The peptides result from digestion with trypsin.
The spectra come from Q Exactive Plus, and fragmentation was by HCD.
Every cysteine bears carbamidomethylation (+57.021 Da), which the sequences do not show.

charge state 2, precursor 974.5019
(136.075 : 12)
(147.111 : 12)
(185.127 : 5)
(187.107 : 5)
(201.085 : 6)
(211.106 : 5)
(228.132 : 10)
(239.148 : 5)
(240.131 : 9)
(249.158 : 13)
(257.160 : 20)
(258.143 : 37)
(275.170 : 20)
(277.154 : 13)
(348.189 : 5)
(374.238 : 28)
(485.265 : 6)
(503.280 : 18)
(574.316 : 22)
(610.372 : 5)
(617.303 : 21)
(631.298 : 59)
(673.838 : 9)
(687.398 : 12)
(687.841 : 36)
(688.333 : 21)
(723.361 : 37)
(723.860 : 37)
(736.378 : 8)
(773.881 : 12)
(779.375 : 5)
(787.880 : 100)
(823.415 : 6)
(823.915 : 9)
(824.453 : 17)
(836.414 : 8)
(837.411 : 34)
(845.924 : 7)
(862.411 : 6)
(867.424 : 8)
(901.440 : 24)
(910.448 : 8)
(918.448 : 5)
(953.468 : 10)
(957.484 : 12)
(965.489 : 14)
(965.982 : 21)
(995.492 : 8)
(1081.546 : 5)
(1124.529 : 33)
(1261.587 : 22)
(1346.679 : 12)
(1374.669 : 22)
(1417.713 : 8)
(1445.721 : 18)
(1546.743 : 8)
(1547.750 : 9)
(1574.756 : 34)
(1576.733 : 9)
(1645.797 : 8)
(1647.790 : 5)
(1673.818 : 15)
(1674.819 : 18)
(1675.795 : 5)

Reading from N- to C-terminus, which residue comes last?
It is lysine (K).

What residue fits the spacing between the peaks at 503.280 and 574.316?
The spacing of 71.036 matches alanine (A), whose residue mass is 71.037.

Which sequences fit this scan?
IYAESFRGAEHLAEVQK
Match confidence: secure

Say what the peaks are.
136.075 -> immonium Y | 147.111 -> y1 | 185.127 -> internal LA | 201.085 -> internal AE | 228.132 -> internal VQ | 249.158 -> a2 | 257.160 -> y2-H2O | 258.143 -> y2-NH3 | 275.170 -> y2 | 277.154 -> b2 | 348.189 -> b3 | 374.238 -> y3 | 485.265 -> y4-H2O | 503.280 -> y4 | 574.316 -> y5 | 631.298 -> b11++ | 687.398 -> y6 | 687.841 -> b12++ | 723.361 -> b13++ | 723.860 -> b13++ isotope | 736.378 -> y13++ | 779.375 -> b14-NH3++ | 787.880 -> b14++ | 824.453 -> y7 | 836.414 -> y15++ | 837.411 -> b15++ | 867.424 -> b7 | 901.440 -> b16++ | 965.489 -> prec-H2O++ | 965.982 -> prec-NH3++ | 995.492 -> b9 | 1081.546 -> y10 | 1124.529 -> b10 | 1261.587 -> b11 | 1346.679 -> a12 | 1374.669 -> b12 | 1417.713 -> a13 | 1445.721 -> b13 | 1574.756 -> b14 | 1673.818 -> b15 | 1674.819 -> b15 isotope

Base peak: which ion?
The signal at m/z 787.880 corresponds to b14++, namely the first 14 residues (IYAESFRGAEHLAE), charge 2+.

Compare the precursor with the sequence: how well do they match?
With a calculated m/z of 974.4998, the error comes to +2.2 ppm.

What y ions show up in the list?
y1, y2, y3, y4, y5, y6, y7, y10, y13 and y15.

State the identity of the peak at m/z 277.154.
You are looking at b2 at m/z 277.154, which corresponds to the first 2 residues (IY), charge 1+.